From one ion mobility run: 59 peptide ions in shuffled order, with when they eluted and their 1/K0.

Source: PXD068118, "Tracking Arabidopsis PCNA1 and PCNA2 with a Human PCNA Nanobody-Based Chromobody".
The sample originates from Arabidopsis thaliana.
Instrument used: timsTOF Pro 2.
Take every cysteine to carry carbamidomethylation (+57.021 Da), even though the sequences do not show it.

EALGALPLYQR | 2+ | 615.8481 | 49.2 min | 0.938
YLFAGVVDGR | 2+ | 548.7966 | 49.0 min | 0.871
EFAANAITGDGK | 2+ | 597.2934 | 25.2 min | 0.891
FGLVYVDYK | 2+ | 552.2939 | 50.2 min | 0.900
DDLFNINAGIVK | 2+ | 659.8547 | 63.5 min | 0.946
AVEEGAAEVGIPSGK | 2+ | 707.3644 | 25.6 min | 0.973
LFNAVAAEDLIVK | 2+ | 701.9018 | 66.0 min | 0.985
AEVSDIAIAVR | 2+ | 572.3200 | 40.2 min | 0.888
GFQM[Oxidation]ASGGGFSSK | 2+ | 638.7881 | 17.4 min | 0.916
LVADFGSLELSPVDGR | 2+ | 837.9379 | 65.9 min | 1.089
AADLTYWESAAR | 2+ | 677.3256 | 43.2 min | 0.944
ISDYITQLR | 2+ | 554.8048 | 37.8 min | 0.907
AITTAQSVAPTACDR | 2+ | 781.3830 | 19.4 min | 1.025
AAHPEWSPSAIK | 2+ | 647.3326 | 25.2 min | 0.973
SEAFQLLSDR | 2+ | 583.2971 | 45.5 min | 0.895
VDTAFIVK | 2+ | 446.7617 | 34.3 min | 0.792
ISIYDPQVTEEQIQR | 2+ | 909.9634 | 46.6 min | 1.110
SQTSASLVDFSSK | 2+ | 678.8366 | 33.4 min | 0.958
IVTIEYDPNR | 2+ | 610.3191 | 31.5 min | 0.895
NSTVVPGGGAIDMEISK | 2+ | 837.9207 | 46.1 min | 1.053
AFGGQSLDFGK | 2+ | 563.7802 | 37.1 min | 0.875
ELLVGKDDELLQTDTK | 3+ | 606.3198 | 43.8 min | 0.850
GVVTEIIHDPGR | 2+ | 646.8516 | 33.1 min | 0.966
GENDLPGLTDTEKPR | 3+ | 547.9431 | 26.0 min | 0.857
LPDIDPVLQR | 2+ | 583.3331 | 49.7 min | 0.905
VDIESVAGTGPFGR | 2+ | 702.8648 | 49.8 min | 0.989
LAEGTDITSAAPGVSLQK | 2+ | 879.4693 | 39.5 min | 1.126
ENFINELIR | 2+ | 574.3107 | 64.7 min | 0.898
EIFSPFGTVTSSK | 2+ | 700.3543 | 55.9 min | 0.979
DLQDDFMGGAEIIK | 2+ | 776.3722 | 63.8 min | 1.026
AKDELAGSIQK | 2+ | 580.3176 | 15.3 min | 0.896
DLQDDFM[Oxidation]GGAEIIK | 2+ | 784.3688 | 51.3 min | 1.036
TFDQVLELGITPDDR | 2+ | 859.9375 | 66.4 min | 1.079
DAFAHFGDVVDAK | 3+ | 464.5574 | 44.1 min | 0.797
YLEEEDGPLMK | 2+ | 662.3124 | 32.9 min | 0.950
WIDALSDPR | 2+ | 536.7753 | 39.7 min | 0.886
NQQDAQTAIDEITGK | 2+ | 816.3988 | 41.0 min | 1.047
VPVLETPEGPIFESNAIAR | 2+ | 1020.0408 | 65.7 min | 1.189
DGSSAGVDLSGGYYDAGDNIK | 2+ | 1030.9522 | 38.9 min | 1.174
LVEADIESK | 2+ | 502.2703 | 19.1 min | 0.868
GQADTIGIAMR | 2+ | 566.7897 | 32.0 min | 0.880
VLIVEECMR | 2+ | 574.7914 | 37.4 min | 0.908
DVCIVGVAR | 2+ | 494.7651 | 32.1 min | 0.814
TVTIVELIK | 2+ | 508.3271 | 61.5 min | 0.837
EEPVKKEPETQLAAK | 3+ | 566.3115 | 13.0 min | 0.840
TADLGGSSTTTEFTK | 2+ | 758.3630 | 23.5 min | 0.986
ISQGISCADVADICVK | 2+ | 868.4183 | 43.6 min | 1.113
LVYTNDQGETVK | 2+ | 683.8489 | 17.1 min | 0.964
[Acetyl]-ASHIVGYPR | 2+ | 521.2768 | 26.2 min | 0.892
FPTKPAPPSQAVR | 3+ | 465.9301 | 18.9 min | 0.769
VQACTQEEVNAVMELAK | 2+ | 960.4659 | 59.3 min | 1.150
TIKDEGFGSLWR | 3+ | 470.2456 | 48.0 min | 0.767
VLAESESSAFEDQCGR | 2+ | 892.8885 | 24.3 min | 1.076
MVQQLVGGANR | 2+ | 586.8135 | 21.7 min | 0.888
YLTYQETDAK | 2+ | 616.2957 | 17.9 min | 0.931
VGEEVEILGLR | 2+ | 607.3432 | 55.8 min | 0.894
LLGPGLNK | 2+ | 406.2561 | 25.1 min | 0.769
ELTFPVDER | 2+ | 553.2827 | 40.4 min | 0.874
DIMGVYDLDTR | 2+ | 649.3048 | 50.8 min | 0.962